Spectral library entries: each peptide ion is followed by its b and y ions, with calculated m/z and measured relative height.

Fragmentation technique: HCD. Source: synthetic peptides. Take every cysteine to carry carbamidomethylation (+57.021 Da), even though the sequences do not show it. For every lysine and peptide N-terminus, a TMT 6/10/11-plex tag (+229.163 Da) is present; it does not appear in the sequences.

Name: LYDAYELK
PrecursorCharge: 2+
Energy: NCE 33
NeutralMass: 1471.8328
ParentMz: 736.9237
ms2:
  343.254: 57  # b1
  376.276: 52  # y1
  489.360: 35  # y2
  506.318: 22  # b2
  618.402: 22  # y3
  621.345: 100  # b3
  692.382: 22  # b4
  781.466: 22  # y4
  852.503: 74  # y5
  855.445: 17  # b5
  967.530: 17  # y6
  984.488: 35  # b6
  1097.572: 17  # b7
  1130.593: 35  # y7

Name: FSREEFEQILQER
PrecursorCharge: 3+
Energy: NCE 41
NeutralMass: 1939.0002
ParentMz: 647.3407
ms2:
  175.119: 73  # y1
  304.162: 11  # y2
  310.690: 10  # b3^2
  375.211: 5  # b4^2
  377.239: 12  # b1
  432.220: 18  # y3
  439.732: 19  # b5^2
  464.271: 9  # b2
  513.266: 11  # b6^2
  545.304: 40  # y4
  577.788: 52  # b7^2
  620.372: 1  # b3
  641.817: 100  # b8^2
  658.388: 25  # y5
  698.359: 27  # b9^2
  738.876: 2  # y11^2
  749.414: 1  # b4
  754.901: 8  # b10^2
  782.392: 5  # y12^2
  786.447: 28  # y6
  818.930: 4  # b11^2
  878.457: 3  # b5
  883.452: 9  # b12^2
  915.489: 17  # y7
  1025.525: 2  # b6
  1062.558: 16  # y8
  1154.568: 9  # b7
  1191.600: 7  # y9
  1282.627: 10  # b8
  1320.643: 8  # y10
  1395.711: 2  # b9

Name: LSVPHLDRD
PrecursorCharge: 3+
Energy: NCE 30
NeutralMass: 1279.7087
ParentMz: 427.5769
ms2:
  290.146: 12  # y2
  328.162: 28  # y5^2
  343.254: 14  # b1
  376.688: 34  # y6^2
  382.237: 10  # b5^2
  405.173: 15  # y3
  430.286: 62  # b2
  518.257: 71  # y4
  529.355: 100  # b3
  626.407: 4  # b4
  655.316: 36  # y5
  752.369: 21  # y6
  938.469: 3  # y8

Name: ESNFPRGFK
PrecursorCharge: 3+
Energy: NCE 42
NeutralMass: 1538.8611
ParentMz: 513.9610
ms2:
  359.213: 28  # b1
  376.276: 36  # y1
  417.263: 15  # y5^2
  446.245: 30  # b2
  480.759: 14  # b6^2
  490.798: 5  # y6^2
  509.269: 2  # b7^2
  523.344: 15  # y2
  547.819: 3  # y7^2
  560.288: 100  # b3
  580.366: 62  # y3
  582.804: 2  # b8^2
  591.335: 24  # y8^2
  707.356: 35  # b4
  833.519: 2  # y5
  1181.663: 1  # y8

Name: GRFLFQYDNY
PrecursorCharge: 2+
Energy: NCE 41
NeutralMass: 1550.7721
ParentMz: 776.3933
ms2:
  182.081: 20  # y1
  296.124: 10  # y2
  425.760: 28  # b5^2
  443.293: 23  # b2
  489.790: 72  # b6^2
  571.321: 8  # b7^2
  590.361: 12  # b3
  628.835: 100  # b8^2
  703.445: 22  # b4
  850.514: 58  # b5
  978.572: 32  # b6
  1141.636: 7  # b7
  1256.662: 27  # b8